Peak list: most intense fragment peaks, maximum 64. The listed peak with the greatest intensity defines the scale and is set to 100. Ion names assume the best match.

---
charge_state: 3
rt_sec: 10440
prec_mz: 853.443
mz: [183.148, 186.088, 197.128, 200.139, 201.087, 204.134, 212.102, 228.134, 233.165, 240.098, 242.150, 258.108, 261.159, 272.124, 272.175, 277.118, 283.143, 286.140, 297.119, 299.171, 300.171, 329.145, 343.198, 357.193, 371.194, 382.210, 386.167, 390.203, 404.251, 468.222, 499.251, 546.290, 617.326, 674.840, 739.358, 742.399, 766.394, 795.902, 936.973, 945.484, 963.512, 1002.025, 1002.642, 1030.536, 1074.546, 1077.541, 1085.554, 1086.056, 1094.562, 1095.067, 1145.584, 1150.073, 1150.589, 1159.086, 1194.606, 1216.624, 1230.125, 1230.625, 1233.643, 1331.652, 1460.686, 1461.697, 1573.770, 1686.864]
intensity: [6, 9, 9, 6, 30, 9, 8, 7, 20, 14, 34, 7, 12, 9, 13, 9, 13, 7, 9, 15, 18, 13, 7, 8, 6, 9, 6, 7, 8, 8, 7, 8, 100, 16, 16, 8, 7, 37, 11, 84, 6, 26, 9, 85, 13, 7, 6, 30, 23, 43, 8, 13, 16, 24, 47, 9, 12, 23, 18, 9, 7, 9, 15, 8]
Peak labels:
186.09: int QG
201.09: int AE
240.10: int EQ-18
242.15: b3
258.11: int EQ
272.12: int AAE
272.18: int LW-28
299.17: int QGL
300.17: int LW
329.15: int AEQ
343.20: a4
357.19: int GLW
371.19: b4
386.17: int AEQG
499.25: b5
546.29: y11^2
617.33: y13^2
674.84: y14^2
739.36: y15^2
742.40: y8-17
795.90: y16^2
936.97: y18-17^2
945.48: y18^2
963.51: y10
1002.03: y19^2
1030.54: y20^2
1074.55: y11-17
1085.55: y21-18^2
1086.06: y21-17^2
1094.56: y21^2
1095.07: y21^2 iso1
1145.58: y12-17
1150.07: y22-18^2
1159.09: y22^2
1194.61: y23^2
1216.62: y13-17
1230.13: y24^2
1230.63: y24^2 iso1
1233.64: y13
1331.65: y14-17
1460.69: y15-17
1461.70: y15-17 iso1
1573.77: y16-17
1686.86: y17-17
Possible sequences:
1. VAAEQGLWILEDAAQGFGGTVGGRR, 0.99
Elemental formula: C112H176N34O35 | From protein: DegT/DnrJ/EryC1/StrS family protein (CT1477, Q8KCE5) | Species: Chlorobaculum tepidum | Stretches of unproven order: W8-I9, G16-R25

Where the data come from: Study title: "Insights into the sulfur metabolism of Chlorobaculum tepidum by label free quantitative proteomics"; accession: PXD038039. The origin of the sample is Chlorobaculum tepidum TLS. Lysis in S-TRAP buffer, TCEP/IAA, S-TRAP digestion, C18 desalting; nanoLC (C18, 45 min gradient for globules, 180 min for cells) on Orbitrap Fusion Lumos, DDA, HCD. Conditions of this sample: material: whole cell lysate; time: 40 hours post incubation. Protease used: trypsin. Which fragmentation method? HCD.